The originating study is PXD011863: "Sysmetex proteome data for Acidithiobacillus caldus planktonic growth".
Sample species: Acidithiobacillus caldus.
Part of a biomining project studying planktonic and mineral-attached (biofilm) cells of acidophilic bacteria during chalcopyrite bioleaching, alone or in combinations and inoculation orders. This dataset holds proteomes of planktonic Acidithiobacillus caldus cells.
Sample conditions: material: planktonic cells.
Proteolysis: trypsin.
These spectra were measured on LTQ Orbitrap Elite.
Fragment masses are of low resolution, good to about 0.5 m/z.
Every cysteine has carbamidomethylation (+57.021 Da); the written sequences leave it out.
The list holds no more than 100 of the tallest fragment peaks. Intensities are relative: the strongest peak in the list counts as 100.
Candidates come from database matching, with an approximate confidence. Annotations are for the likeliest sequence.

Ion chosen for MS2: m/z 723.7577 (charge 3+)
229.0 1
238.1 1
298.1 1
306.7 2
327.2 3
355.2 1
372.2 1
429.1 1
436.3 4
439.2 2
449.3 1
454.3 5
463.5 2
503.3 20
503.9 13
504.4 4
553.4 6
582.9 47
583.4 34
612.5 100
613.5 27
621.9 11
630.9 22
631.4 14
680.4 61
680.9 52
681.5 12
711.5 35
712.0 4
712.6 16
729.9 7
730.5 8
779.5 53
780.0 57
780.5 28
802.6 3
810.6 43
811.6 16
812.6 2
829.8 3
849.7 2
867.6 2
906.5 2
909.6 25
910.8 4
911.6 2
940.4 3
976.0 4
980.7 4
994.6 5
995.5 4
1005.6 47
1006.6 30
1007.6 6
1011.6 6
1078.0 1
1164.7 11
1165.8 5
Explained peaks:
  612.5 y6+
  306.7 y6++
  711.5 y7+ +V
  810.6 y8+ +V
  909.6 y9+ +V
  980.7 y10+ +A
  1164.7 y12+ +PS
  582.9 y12++
  436.3 b4+
  906.5 b8+
  1005.6 b9+ +V
  503.3 b9++
  630.9 b12++ +PSA
  680.4 b13++ +V
  729.9 b14++ +V
  779.5 b15++ +V
  621.9 b12-H2O++
  613.5 y6+ isotope
  811.6 y8+ isotope
  910.8 y9+ isotope
  1006.6 b9+ isotope
  1165.8 y12+ isotope
ID: KLGHMPELVPSAVVVPAGIVR, fairly confident
Elemental formula: C99H169N27O25S; Precursor mass error: +0.4 ppm; Intensity explained: 65%; Cleavages seen: 8 of 20; From protein: Uncharacterized protein (BAE27_10560, A0A1E7YLE7); Position in protein: 124-144; Organism: Acidithiobacillus caldus; Precursor neutral mass: 2168.251 Da